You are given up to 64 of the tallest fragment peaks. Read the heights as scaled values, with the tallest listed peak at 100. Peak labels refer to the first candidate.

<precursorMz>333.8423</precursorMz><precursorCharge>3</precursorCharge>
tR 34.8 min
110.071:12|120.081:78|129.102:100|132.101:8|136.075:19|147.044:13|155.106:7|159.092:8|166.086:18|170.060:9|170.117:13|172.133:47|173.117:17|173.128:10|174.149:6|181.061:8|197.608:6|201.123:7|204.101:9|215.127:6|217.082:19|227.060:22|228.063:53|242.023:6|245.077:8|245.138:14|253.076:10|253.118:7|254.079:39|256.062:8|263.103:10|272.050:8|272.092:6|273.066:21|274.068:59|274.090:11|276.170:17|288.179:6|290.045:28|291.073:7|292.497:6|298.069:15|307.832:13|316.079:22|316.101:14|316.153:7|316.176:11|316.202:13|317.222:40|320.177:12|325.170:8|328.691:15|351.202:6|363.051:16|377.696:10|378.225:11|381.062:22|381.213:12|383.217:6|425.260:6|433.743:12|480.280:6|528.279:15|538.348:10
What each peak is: {"y1 +F": 166.086, "y2 +S": 253.118, "y3 +K": 381.213, "y4 +F": 528.279, "y5²⁺ +K": 328.691, "y6²⁺ +V": 378.225, "b2 +DE": 245.077, "y5-NH3²⁺": 320.177, "y7-H2O²⁺": 433.743, "a2": 217.082, "a3": 316.153, "imm. F": 120.081}
Peptide: DEVKFKSF
How sure: 99%
Modifications: none | Calculated monoisotopic mass: 998.5073 Da | Mass error: -2.2 ppm | Explained intensity: 20% | From protein: E3 ubiquitin-protein ligase Jade-2 (JADE2, Q9NQC1) | Position in protein: 353-360 | Measured neutral mass: 998.505 Da

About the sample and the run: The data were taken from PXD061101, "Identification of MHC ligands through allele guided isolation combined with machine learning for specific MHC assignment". Sampled organism(s): Homo sapiens. The study tests how the acetonitrile concentration used to elute MHC class I ligands from C18 cartridges changes which ligands are recovered, including modified peptides and allele-specific ligands. Immunoprecipitated MHC eluates from one cell line lysate were split and eluted with 5%, 20%, 35%, 50% acetonitrile or a sequential mix. The data also support a new MHC class I ligand prediction algorithm. Recorded for this sample: strain: LP-1; material: cell line MHC class I immunopeptides; extract: 50% acetonitrile C18 elution. Digestion enzyme: none used. Instrument: Q Exactive, HCD.